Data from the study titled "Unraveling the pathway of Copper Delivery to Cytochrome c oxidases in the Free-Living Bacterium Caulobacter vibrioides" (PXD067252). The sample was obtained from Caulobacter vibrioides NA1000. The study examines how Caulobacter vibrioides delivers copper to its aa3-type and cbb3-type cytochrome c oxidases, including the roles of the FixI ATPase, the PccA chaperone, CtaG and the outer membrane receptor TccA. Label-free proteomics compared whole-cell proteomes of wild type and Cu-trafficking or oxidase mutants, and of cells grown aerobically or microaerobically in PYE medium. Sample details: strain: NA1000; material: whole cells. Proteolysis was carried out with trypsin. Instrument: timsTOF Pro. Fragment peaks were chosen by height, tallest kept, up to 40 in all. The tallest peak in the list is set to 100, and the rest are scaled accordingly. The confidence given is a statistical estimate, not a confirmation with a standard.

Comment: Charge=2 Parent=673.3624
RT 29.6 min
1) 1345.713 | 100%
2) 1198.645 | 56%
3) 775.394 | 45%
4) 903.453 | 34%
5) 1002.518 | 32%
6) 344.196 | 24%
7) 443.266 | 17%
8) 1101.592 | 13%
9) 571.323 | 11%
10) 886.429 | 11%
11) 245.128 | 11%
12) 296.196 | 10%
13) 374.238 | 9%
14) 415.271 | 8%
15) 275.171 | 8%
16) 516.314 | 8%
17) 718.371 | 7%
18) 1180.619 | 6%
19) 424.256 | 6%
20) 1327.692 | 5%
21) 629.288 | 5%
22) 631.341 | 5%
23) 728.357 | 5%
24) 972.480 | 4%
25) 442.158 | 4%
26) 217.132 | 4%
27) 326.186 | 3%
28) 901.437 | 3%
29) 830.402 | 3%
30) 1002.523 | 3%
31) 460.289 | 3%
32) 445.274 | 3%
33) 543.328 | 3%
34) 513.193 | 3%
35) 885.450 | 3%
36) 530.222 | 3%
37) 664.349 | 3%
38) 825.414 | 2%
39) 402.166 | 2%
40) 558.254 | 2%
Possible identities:
#1 FPVVQGSDAAVGAK: 0.99
PTMs: none
Monoisotopic mass: 1344.7038 Da
Precursor mass error: +4.8 ppm
Matched intensity: 85%
Bonds covered: 11 of 13
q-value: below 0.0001
From protein: Isoleucine--tRNA ligase (ileS, Q9AAA5)
Species: Caulobacter vibrioides
Residues the ladder does not order: G12-K14
Identified fragments:
1) 1345.713 | 100% <prec>
2) 1198.645 | 56% <y13>
3) 775.394 | 45% <y9>
4) 903.453 | 34% <y10>
5) 1002.518 | 32% <?>
6) 344.196 | 24% <b3>
7) 443.266 | 17% <b4>
8) 1101.592 | 13% <y12>
9) 571.323 | 11% <b5>
10) 886.429 | 11% <y10-NH3>
11) 245.128 | 11% <b2>
12) 296.196 | 10% <internal PVV>
13) 374.238 | 9% <y4>
14) 415.271 | 8% <a4>
15) 275.171 | 8% <y3>
16) 516.314 | 8% <y6>
17) 718.371 | 7% <y8>
18) 1180.619 | 6% <?>
19) 424.256 | 6% <internal PVVQ>
20) 1327.692 | 5% <?>
21) 629.288 | 5% <?>
22) 631.341 | 5% <y7>
23) 728.357 | 5% <?>
24) 972.480 | 4% <b10>
25) 442.158 | 4% <?>
26) 217.132 | 4% <a2>
27) 326.186 | 3% <b3-H2O>
28) 901.437 | 3% <b9>
29) 830.402 | 3% <b8>
30) 1002.523 | 3% <y11>
31) 460.289 | 3% <?>
32) 445.274 | 3% <y5>
33) 543.328 | 3% <a5>
34) 513.193 | 3% <?>
35) 885.450 | 3% <y10-H2O>
36) 530.222 | 3% <?>
37) 664.349 | 3% <prec-H2O 2+>
38) 825.414 | 2% <?>
39) 402.166 | 2% <?>
40) 558.254 | 2% <?>